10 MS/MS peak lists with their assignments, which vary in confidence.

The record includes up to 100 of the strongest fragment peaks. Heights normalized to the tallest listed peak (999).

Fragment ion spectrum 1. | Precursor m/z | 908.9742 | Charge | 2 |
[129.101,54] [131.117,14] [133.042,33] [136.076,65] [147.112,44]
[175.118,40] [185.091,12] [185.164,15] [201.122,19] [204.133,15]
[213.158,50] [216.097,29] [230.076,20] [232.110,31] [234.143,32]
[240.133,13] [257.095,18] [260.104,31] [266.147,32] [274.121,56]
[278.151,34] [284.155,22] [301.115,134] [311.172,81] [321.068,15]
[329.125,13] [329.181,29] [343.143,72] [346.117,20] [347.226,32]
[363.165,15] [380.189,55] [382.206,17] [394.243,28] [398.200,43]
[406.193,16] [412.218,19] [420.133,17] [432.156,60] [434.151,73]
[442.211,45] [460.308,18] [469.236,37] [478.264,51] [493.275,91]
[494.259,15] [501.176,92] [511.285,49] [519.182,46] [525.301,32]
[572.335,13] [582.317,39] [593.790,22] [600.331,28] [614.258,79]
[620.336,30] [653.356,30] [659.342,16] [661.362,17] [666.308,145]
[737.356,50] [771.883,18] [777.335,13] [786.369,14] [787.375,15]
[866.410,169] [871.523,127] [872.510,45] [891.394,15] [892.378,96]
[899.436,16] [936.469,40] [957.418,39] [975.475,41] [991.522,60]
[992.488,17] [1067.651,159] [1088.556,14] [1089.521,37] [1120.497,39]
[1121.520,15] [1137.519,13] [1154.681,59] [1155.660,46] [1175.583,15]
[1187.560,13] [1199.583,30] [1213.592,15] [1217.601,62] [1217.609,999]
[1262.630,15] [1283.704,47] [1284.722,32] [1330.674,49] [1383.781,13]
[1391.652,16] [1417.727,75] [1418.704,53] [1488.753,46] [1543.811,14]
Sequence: LC[Carbamidomethyl]C[Carbamidomethyl]VESPVPSQVIISK isolated at M+1 0.90
Theoretical neutral mass: 1814.9270 Da
Share of listed intensity explained: 15%
Bonds covered: 10 of 15
Order not fixed by the main ion series: L1-C2, P7-V8, P9-V12
Explained peaks: y1-H2O (129.101); immonium C(cam) (133.042); y1 (147.112); y2 (234.143); b2 (274.121); y3 (347.226); b3 (434.151); y4 (460.308); y8 (871.523); y10 (1067.651); y11 (1154.681); y12 (1283.704)

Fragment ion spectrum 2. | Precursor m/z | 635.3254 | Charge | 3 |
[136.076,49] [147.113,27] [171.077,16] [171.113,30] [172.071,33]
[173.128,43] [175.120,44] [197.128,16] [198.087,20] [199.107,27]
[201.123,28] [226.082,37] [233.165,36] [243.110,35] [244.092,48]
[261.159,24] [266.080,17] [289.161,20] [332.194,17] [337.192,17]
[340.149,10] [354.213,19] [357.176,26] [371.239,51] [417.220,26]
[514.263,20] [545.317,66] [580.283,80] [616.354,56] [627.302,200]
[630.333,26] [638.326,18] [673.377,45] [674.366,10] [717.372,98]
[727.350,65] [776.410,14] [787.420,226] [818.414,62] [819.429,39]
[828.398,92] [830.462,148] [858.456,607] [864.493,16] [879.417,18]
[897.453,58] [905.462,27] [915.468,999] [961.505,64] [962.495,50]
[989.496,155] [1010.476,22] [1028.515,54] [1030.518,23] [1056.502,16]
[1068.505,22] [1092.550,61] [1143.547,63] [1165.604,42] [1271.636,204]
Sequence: RFLGAAGNAMPTSC[Carbamidomethyl]VPVR 0.99
Theoretical neutral mass: 1902.9557 Da
Share of listed intensity explained: 66%
Bonds covered: 11 of 17
Order not fixed by the main ion series: R1-A5, C14-V15, P16-V17
Explained peaks: internal LG (171.113); internal GN (172.071); y1 (175.120); internal VP (197.128); internal PT (199.107); internal FL-CO (233.165); internal AGN (243.110); internal FL (261.159); b7(2+) (337.192); y3-NH3 (354.213); y3 (371.239); b5 (545.317); b6 (616.354); y5 (630.333); b7 (673.377); y6 (717.372); b8 (787.420); y7 (818.414); a9 (830.462); b9 (858.456); y8-H2O (897.453); y8 (915.468); a10 (961.505); b10 (989.496)

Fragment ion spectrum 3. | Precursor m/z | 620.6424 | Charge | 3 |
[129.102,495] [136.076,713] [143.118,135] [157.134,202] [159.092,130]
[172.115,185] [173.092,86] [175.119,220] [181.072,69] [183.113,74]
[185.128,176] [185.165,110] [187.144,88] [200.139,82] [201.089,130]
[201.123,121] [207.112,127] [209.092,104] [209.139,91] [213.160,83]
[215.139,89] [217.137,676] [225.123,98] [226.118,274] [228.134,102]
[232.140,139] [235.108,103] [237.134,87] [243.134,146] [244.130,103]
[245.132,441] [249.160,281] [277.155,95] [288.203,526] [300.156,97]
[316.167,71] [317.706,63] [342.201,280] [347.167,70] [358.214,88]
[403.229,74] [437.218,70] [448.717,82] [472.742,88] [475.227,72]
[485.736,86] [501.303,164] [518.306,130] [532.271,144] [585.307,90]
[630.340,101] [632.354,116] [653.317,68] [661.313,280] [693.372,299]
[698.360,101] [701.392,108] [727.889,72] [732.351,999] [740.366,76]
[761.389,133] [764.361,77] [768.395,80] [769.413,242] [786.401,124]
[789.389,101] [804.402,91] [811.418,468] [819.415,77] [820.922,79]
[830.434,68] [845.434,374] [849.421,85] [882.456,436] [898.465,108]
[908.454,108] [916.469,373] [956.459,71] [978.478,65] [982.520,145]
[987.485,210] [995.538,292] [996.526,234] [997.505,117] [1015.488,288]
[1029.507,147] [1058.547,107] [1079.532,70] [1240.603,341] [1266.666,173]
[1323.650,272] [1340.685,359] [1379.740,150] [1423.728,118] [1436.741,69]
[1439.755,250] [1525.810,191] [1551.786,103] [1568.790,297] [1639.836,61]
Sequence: [Carbamyl]-HTKEEIYAIAEEDLR 0.85
Theoretical neutral mass: 1858.9061 Da
Share of listed intensity explained: 26%
Bonds covered: 10 of 14
Order not fixed by the main ion series: T2-I6
Explained peaks: immonium Y (136.076); y1 (175.119); b1 (181.072); y2 (288.203); y3 (403.229); y4 (532.271); y5 (661.313); y6 (732.351); b6-NH3 (764.361); y7 (845.434); y8-H2O (898.465); y8 (916.469); a8 (987.485); b8 (1015.488); y9 (1079.532)

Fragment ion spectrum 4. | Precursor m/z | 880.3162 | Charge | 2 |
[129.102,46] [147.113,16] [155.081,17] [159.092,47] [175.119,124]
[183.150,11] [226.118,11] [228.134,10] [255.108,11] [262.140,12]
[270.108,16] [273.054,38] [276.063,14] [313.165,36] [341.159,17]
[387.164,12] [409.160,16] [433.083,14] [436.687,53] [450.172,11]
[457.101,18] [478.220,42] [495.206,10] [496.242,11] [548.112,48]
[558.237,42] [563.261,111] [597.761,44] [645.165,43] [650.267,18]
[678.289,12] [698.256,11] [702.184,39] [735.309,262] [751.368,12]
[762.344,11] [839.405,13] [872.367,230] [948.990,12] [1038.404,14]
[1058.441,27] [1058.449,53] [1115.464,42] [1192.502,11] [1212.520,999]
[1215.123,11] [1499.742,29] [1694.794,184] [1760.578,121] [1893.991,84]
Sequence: C[Pyro-carbamidomethyl]EC[Carbamidomethyl]DPGWHGDLC[Carbamidomethyl]DR 0.75
Explained peaks: internal PG (155.081); immonium W (159.092); y1 (175.119); internal DPG (270.108); b2 (273.054); internal C[Carbamidomethyl]D (276.063); internal PGW (341.159); b3 (433.083); y7(2+) (436.687); y3 (450.172); internal PGWH (478.220); b4 (548.112); y9(2+) (558.237); y4 (563.261); y10-H2O(2+) (597.761); b5 (645.165); internal PGWHGD (650.267); y5 (678.289); b6 (702.184); y6 (735.309); y7 (872.367); y8 (1058.449); y9 (1115.464); y10 (1212.520)

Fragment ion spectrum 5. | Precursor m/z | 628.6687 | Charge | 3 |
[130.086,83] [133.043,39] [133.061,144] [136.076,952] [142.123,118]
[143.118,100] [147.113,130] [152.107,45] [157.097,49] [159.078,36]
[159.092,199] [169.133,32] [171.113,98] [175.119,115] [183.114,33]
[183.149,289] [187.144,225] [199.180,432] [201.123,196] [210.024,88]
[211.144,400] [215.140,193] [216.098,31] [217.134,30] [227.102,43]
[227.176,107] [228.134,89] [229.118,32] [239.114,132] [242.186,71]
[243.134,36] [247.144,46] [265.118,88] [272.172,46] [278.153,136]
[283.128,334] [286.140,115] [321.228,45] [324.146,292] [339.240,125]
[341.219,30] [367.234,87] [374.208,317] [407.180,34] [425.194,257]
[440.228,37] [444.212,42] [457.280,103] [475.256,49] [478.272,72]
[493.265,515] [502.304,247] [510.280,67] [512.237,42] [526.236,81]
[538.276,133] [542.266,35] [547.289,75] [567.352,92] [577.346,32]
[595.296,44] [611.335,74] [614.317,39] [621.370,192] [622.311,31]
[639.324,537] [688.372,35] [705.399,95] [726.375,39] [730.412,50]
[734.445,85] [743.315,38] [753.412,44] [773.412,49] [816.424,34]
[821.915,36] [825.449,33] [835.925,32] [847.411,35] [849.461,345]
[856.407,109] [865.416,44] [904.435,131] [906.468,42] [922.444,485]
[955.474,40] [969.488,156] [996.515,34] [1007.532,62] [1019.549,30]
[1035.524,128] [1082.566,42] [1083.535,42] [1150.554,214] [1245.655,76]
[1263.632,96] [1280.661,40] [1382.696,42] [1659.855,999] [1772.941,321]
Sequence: LTWHTPEGIDIKPLYT 0.99
Theoretical neutral mass: 1882.9829 Da
Share of listed intensity explained: 49%
Bonds covered: 10 of 15
Order not fixed by the main ion series: L1-T2, W3-H4, P6-E7, P13-L14, Y15-T16
Explained peaks: immonium Y (136.076); immonium W (159.092); a2 (187.144); b2 (215.140); y2-H2O (265.118); y2 (283.128); internal GID (286.140); internal IKP (339.240); internal PLY (374.208); internal TWH-H2O (407.180); internal TWH (425.194); y4-H2O (475.256); y4 (493.265); internal KPLY (502.304); a4 (510.280); internal PEGID (512.237); internal TWHT (526.236); b4 (538.276); y5 (621.370); b5 (639.324); y6 (734.445); b7-H2O (847.411); y7 (849.461); b7 (865.416); b8-H2O (904.435); b8 (922.444); a9 (1007.532); b9 (1035.524); b10 (1150.554); y11 (1245.655); b11 (1263.632)

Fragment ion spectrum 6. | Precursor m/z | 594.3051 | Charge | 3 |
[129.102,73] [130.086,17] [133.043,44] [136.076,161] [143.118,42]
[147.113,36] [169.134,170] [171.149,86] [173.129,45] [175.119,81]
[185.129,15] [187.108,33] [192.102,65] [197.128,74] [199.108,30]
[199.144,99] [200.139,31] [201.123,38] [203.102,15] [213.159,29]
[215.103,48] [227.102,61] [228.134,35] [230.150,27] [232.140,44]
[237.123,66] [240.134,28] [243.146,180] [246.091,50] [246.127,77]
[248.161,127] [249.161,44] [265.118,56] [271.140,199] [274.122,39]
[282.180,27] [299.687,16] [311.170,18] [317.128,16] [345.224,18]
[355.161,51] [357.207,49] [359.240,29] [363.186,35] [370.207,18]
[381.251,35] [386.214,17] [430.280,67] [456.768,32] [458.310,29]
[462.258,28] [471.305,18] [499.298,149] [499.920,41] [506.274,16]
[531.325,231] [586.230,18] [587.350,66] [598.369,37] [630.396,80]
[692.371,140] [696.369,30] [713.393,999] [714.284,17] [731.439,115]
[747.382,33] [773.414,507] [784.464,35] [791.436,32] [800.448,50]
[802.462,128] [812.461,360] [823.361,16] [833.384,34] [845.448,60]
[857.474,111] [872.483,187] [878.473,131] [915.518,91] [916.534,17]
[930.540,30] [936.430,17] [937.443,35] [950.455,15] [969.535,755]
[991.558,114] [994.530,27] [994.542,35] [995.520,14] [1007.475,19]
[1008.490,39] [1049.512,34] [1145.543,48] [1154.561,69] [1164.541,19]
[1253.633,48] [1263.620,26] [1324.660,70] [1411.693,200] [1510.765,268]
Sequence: [Carbamyl]-GGIVSAVC[Carbamidomethyl]HGPAGIVDTK 0.70
Explained peaks: y1-H2O (129.102); y1-NH3 (130.086); immonium C(cam) (133.043); y1 (147.113); y2-H2O (230.150); a3 (243.146); y2 (248.161); b3 (271.140); y3 (363.186); b4 (370.207); y4 (462.258); y15-NH3(2+) (747.382); y8 (800.448); y9 (857.474); y10 (994.530); y11 (1154.561); y12 (1253.633); y13 (1324.660); y14 (1411.693); y15 (1510.765)

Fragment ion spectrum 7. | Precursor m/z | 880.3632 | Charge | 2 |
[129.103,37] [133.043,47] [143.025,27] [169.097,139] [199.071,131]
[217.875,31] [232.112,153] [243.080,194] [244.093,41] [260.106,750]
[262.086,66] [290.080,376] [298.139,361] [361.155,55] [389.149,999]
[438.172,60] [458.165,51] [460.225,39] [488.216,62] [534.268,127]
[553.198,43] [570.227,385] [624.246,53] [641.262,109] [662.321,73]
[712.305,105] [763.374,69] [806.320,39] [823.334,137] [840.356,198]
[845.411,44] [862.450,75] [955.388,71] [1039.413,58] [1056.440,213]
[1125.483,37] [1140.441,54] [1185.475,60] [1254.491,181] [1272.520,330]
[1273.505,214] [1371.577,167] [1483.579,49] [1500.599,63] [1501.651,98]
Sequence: VC[Carbamidomethyl]EVSETDQAAHGNEN 0.99
Theoretical neutral mass: 1758.7115 Da
Share of listed intensity explained: 71%
Bonds covered: 10 of 15
Order not fixed by the main ion series: V1-C2, H12-N16
Explained peaks: immonium C(cam) (133.043); a2 (232.112); y2-H2O (244.093); b2 (260.106); internal C[Carbamidomethyl]E-CO (262.086); internal C[Carbamidomethyl]E (290.080); a3 (361.155); b3 (389.149); internal HGNE (438.172); a4 (460.225); b4 (488.216); y5-NH3 (553.198); y5 (570.227); y6 (641.262); y7 (712.305); y8-NH3 (823.334); y8 (840.356); y9 (955.388); y10-NH3 (1039.413); y10 (1056.440); y11 (1185.475); y12-H2O (1254.491); y12 (1272.520); y13 (1371.577); y14-NH3 (1483.579)

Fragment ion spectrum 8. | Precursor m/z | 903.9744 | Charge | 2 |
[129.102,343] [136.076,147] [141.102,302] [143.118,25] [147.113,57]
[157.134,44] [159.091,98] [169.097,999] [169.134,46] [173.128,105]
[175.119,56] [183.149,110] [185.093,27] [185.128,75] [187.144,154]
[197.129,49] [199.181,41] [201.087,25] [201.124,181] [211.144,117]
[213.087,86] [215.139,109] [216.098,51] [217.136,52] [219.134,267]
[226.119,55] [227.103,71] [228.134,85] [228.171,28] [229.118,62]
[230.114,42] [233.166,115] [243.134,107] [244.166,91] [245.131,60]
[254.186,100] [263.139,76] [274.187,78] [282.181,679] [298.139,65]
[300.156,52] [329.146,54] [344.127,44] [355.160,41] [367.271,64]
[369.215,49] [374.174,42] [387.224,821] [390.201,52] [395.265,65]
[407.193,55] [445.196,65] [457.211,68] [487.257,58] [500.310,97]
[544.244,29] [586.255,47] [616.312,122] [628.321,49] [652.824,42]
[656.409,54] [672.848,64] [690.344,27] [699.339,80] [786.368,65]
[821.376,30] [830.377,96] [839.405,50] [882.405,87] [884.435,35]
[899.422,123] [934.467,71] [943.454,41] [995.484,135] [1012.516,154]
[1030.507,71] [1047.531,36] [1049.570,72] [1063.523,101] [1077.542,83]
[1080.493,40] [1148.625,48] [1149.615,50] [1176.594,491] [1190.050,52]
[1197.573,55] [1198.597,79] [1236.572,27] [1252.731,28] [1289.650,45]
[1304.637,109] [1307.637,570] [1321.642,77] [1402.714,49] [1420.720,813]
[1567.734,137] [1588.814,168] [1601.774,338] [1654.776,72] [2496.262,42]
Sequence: VKYSPDMLELMLPAIS 0.99
Theoretical neutral mass: 1805.9307 Da
Share of listed intensity explained: 43%
Bonds covered: 9 of 15
Order not fixed by the main ion series: V1-K2, Y3-D6, P13-A14, I15-S16
Explained peaks: immonium Y (136.076); y2-H2O (201.124); b2-NH3 (211.144); y2 (219.134); b2 (228.171); internal LPA (282.181); internal PDM (344.127); y4-H2O (369.215); internal MLE (374.174); y4 (387.224); internal LPAI (395.265); internal PDML (457.211); internal MLEL (487.257); y5 (500.310); internal PDMLE (586.255); b6 (690.344); internal PDMLEL (699.339); b7 (821.376); b8 (934.467); b9 (1063.523); b10 (1176.594); b11 (1307.637); b12-H2O (1402.714); b12 (1420.720); b14 (1588.814)

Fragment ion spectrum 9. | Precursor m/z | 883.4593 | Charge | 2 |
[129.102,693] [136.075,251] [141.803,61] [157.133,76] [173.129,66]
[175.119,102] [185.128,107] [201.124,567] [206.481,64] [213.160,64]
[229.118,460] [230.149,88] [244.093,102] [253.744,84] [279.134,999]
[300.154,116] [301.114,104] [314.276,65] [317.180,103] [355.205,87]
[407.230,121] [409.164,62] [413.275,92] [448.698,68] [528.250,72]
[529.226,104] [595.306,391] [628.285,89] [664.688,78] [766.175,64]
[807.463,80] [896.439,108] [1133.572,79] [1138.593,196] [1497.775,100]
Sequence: DLANDVMSLLVSTKPY 0.99
Theoretical neutral mass: 1764.8968 Da
Share of listed intensity explained: 64%
Bonds covered: 8 of 15
Order not fixed by the main ion series: D1-L2, N4-D5, M7-L9, L10-V11, S12-T13, P15-Y16
Explained peaks: immonium Y (136.075); internal LA-CO (157.133); internal LA (185.128); a2 (201.124); internal LV (213.160); b2 (229.118); internal TK (230.149); y2 (279.134); b3 (300.154); internal AND (301.114); internal STK (317.180); y3 (407.230); internal SLLV (413.275); b5 (529.226); y5 (595.306); b6 (628.285); y7 (807.463)

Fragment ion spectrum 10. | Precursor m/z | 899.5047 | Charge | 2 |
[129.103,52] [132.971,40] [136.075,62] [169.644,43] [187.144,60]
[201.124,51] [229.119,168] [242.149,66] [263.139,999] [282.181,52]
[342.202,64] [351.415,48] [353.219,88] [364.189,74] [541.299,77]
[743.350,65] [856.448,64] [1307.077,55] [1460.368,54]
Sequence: DLLQASDIPLAAIITPF 0.90
Theoretical neutral mass: 1796.9924 Da
Share of listed intensity explained: 81%
Bonds covered: 7 of 16
Order not fixed by the main ion series: D1-L2, Q4-A5, S6-D7, P9-I14, P16-F17
Explained peaks: a2 (201.124); b2 (229.119); internal LQ (242.149); y2 (263.139); internal PLA (282.181); b3 (342.202); internal PLAA (353.219); y3 (364.189); b5 (541.299); b7 (743.350); b8 (856.448)

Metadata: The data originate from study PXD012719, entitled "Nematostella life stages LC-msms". Species of origin: Nematostella vectensis. The proteins had been digested by trypsin. Spectra from Q Exactive. Multiply charged fragments may be listed at their singly charged m/z, since the data were charge-deconvoluted.